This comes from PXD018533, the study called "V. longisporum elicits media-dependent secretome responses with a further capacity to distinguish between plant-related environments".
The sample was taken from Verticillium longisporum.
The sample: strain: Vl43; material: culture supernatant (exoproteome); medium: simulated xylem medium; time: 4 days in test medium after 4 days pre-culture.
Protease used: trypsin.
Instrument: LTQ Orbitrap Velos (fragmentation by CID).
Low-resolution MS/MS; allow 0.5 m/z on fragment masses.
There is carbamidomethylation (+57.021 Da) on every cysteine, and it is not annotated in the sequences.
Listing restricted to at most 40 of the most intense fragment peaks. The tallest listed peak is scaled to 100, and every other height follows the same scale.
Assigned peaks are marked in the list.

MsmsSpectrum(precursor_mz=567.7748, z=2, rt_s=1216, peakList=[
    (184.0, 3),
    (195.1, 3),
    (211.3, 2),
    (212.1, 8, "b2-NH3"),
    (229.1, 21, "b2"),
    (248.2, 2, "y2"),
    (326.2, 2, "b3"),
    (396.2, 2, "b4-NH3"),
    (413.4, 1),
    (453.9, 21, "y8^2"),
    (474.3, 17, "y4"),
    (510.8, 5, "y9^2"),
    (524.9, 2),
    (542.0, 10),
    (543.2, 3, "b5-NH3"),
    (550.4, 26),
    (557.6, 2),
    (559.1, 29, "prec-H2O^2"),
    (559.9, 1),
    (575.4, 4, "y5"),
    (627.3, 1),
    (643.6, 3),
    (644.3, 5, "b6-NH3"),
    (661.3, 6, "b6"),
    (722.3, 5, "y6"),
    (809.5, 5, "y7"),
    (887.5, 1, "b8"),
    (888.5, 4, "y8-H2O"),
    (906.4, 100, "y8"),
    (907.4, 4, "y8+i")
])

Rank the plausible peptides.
{"NNPSFTPETK": "confident, 99%"}

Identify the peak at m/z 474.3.
m/z 474.3 = y4; the last 4 residues (PETK), charge 1+.